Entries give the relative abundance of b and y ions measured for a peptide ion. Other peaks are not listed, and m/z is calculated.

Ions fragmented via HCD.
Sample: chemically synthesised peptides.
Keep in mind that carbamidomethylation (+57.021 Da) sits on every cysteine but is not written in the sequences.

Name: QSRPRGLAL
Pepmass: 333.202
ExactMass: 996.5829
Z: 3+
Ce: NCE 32
ms2:
  132.102: 100  # y1
  203.139: 15  # y2
  313.180: 18  # b5(2+)
  341.691: 52  # b6(2+)
  398.233: 45  # b7(2+)
  433.751: 16  # b8(2+)
  435.269: 17  # y8(2+)
  469.252: 5  # b4
  626.398: 14  # y6
  795.458: 13  # b7

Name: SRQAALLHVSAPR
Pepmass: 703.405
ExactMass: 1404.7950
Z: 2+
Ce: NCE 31
ms2:
  175.119: 100  # y1
  244.140: 33  # b2
  272.172: 39  # y2
  439.254: 36  # b8(2+)
  488.788: 19  # b9(2+)
  567.823: 20  # b11(2+)
  616.349: 29  # b12(2+)
  666.368: 27  # y6
  740.441: 29  # b7
  779.452: 49  # y7
  963.573: 33  # y9
  1034.611: 21  # y10
  1134.638: 43  # b11
  1162.669: 56  # y11

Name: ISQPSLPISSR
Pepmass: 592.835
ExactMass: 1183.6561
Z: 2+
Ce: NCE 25
ms2:
  175.119: 1  # y1
  201.123: 2  # b2
  262.151: 1  # y2
  280.164: 1  # y5(2+)
  329.182: 6  # b3
  349.183: 3  # y3
  426.235: 1  # b4
  428.748: 18  # y8(2+)
  462.267: 1  # y4
  492.777: 9  # y9(2+)
  513.267: 1  # b5
  536.293: 3  # y10(2+)
  559.320: 23  # y5
  626.351: 3  # b6
  672.404: 2  # y6
  759.436: 4  # y7
  856.489: 100  # y8
  984.547: 2  # y9
  1071.579: 2  # y10

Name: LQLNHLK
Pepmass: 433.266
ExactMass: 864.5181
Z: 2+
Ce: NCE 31
ms2:
  147.113: 52  # y1
  242.150: 46  # b2
  260.197: 21  # y2
  376.724: 13  # y6(2+)
  397.256: 17  # y3
  511.299: 19  # y4
  606.336: 9  # b5
  624.383: 100  # y5
  752.441: 29  # y6

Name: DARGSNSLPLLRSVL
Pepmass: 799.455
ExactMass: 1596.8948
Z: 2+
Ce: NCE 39
ms2:
  132.102: 5  # y1
  187.071: 13  # b2
  231.170: 3  # y2
  318.202: 1  # y3
  343.172: 21  # b3
  344.654: 4  # b7(2+)
  399.266: 1  # y7(2+)
  400.194: 3  # b4
  401.196: 6  # b8(2+)
  449.723: 11  # b9(2+)
  474.303: 13  # y4
  487.226: 2  # b5
  506.265: 2  # b10(2+)
  587.388: 9  # y5
  601.269: 5  # b6
  640.857: 18  # b12(2+)
  684.373: 4  # b13(2+)
  688.301: 27  # b7
  700.472: 4  # y6
  706.423: 5  # y13(2+)
  733.907: 8  # b14(2+)
  741.941: 100  # y14(2+)
  797.524: 69  # y7
  801.385: 51  # b8
  898.438: 1  # b9
  910.608: 10  # y8
  997.640: 11  # y9
  1011.522: 18  # b10
  1111.683: 8  # y10
  1124.606: 7  # b11
  1198.715: 6  # y11
  1255.737: 17  # y12

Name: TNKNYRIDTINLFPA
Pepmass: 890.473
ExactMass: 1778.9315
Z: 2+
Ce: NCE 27
ms2:
  187.108: 100  # y2
  216.098: 3  # b2
  334.176: 16  # y3
  610.325: 3  # b10(2+)
  667.347: 37  # b11(2+)
  723.889: 53  # b12(2+)
  797.423: 51  # b13(2+)
  845.949: 4  # b14(2+)
  1005.511: 7  # b8
  1219.643: 7  # b10
  1333.686: 5  # b11
  1446.770: 11  # b12
  1593.838: 35  # b13

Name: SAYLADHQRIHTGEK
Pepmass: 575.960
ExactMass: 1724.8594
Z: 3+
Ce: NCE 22
ms2:
  147.113: 6  # y1
  159.076: 27  # b2
  322.140: 29  # b3
  333.177: 1  # y3
  434.225: 2  # y4
  435.224: 6  # b4
  484.767: 4  # y8(2+)
  506.261: 2  # b5
  521.757: 1  # b9(2+)
  553.297: 21  # y9(2+)
  571.283: 3  # y5
  610.810: 21  # y10(2+)
  621.288: 4  # b6
  646.329: 83  # y11(2+)
  646.828: 55  # b11(2+)
  702.871: 79  # y12(2+)
  725.863: 2  # b13(2+)
  758.347: 2  # b7
  784.402: 100  # y13(2+)
  790.384: 9  # b14(2+)
  819.921: 4  # y14(2+)

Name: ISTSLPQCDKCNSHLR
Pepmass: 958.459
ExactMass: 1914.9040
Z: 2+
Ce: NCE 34
ms2:
  175.119: 14  # y1
  201.123: 18  # b2
  389.203: 10  # b4
  425.262: 7  # y3
  626.337: 6  # y5
  707.819: 55  # y11(2+)
  786.368: 12  # y6
  807.877: 9  # y13(2+)
  914.463: 29  # y7
  1029.489: 12  # y8
  1189.520: 20  # y9
  1317.579: 9  # y10
  1414.631: 100  # y11

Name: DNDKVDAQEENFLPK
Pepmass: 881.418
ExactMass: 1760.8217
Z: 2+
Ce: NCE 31
ms2:
  147.113: 10  # y1
  230.077: 8  # b2
  244.166: 100  # y2
  345.104: 11  # b3
  357.250: 12  # y3
  443.699: 1  # b8(2+)
  473.199: 9  # b4
  504.318: 4  # y4
  508.220: 2  # b9(2+)
  572.267: 29  # b5
  572.741: 3  # b10(2+)
  618.361: 5  # y5
  629.763: 2  # b11(2+)
  687.294: 15  # b6
  703.297: 11  # b12(2+)
  709.370: 8  # y12(2+)
  747.404: 6  # y6
  758.332: 6  # b7
  766.883: 4  # y13(2+)
  823.905: 4  # y14(2+)
  876.446: 7  # y7
  886.390: 6  # b8
  1004.505: 7  # y8
  1015.433: 3  # b9
  1075.542: 14  # y9
  1144.475: 4  # b10
  1190.569: 37  # y10
  1258.518: 9  # b11
  1289.637: 23  # y11
  1405.587: 6  # b12
  1417.732: 2  # y12
  1518.671: 8  # b13

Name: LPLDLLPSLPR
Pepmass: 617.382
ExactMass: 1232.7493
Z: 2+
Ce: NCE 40
ms2:
  175.119: 12  # y1
  211.144: 30  # b2
  272.172: 10  # y2
  285.174: 1  # y5(2+)
  324.228: 3  # b3
  385.256: 2  # y3
  439.255: 39  # b4
  472.288: 4  # y4
  552.339: 12  # b5
  560.840: 3  # y10(2+)
  569.341: 100  # y5
  682.425: 27  # y6
  795.509: 28  # y7
  910.536: 43  # y8
  1023.620: 29  # y9
  1120.672: 6  # y10

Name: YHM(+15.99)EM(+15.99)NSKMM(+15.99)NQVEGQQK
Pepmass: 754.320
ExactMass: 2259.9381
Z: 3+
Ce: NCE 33
ms2:
  147.113: 12  # y1
  275.171: 10  # y2
  301.130: 100  # b2
  448.165: 7  # b3
  460.251: 24  # y4
  577.208: 3  # b4
  589.294: 27  # y5
  668.821: 2  # y11(2+)
  688.362: 22  # y6
  816.421: 7  # y7
  842.876: 3  # y14(2+)
  901.354: 3  # b14(2+)
  930.464: 14  # y8
  980.915: 19  # y16(2+)
  993.894: 3  # b16(2+)
  1049.445: 3  # y17(2+)
  1077.499: 7  # y9
  1208.540: 3  # y10

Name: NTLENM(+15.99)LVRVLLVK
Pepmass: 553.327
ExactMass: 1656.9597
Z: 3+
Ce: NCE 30
ms2:
  147.113: 25  # y1
  216.098: 25  # b2
  246.181: 14  # y2
  329.182: 2  # b3
  359.265: 6  # y3
  364.263: 2  # y6(2+)
  470.339: 2  # y8(2+)
  472.349: 2  # y4
  600.878: 31  # y10(2+)
  665.400: 81  # y11(2+)
  721.942: 100  # y12(2+)
  727.519: 1  # y6
  772.466: 9  # y13(2+)